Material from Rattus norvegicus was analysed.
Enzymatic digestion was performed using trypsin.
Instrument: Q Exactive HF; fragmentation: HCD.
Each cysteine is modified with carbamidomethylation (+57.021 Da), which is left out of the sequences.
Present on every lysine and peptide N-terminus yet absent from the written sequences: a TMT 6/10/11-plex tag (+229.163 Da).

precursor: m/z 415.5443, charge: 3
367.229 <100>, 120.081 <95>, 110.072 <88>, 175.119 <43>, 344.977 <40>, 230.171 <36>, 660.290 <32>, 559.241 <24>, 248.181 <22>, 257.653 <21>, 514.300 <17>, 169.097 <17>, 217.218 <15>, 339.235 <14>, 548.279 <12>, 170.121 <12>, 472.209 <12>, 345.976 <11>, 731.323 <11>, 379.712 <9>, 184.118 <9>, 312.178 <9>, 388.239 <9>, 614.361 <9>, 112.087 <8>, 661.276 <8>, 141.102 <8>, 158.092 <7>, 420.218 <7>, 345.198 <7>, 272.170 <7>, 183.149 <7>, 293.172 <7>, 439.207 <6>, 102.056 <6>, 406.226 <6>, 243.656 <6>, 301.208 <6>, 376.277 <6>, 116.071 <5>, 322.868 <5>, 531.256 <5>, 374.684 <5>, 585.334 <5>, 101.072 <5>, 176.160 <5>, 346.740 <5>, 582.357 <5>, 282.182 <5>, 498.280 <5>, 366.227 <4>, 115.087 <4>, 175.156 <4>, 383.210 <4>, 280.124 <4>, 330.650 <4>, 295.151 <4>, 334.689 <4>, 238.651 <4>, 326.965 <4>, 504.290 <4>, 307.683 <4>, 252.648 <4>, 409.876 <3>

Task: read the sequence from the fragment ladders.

For precursor m/z 415.5443 and charge 3+: neutral mass 1243.611 Da.

y series, read from the C-terminus, starting from water plus a proton (19.018):
y1 175.119: +156.101 = R
y2 312.178: +137.059 = H
y3 472.209: +160.031 = C(+57.02)
y4 559.241: +87.032 = S
y5 660.290: +101.049 = T
y6 731.323: +71.033 = A
From the final y ion to the whole peptide (MH+): 513.30 = maybe F + H, after taking off the terminal +229.16; order not shown

Beginning at a proton (1.007), read the b ions from the N-terminus:
b1 367.229: +366.222 = H with the terminal +229.16
b2 514.300: +147.071 = F
b3 585.334: +71.034 = A

The match is the peptide HFATSCHR. Its calculated mass is 1243.608 Da.

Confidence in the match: 0.99
Marked peaks:
mz,ion
367.229,b1+
120.081,imm. F
110.072,imm. H
175.119,y1+
230.171,intact tag
660.290,y5+
559.241,y4+
257.653,b2++
514.300,b2+
339.235,a1+
472.209,y3+
731.323,y6+
184.118,b1++
312.178,y2+
112.087,imm. R-NH3
158.092,y1-NH3+
293.172,b3++
585.334,b3+
280.124,y4++
330.650,y5++
295.151,y2-NH3+
334.689,b4-H2O++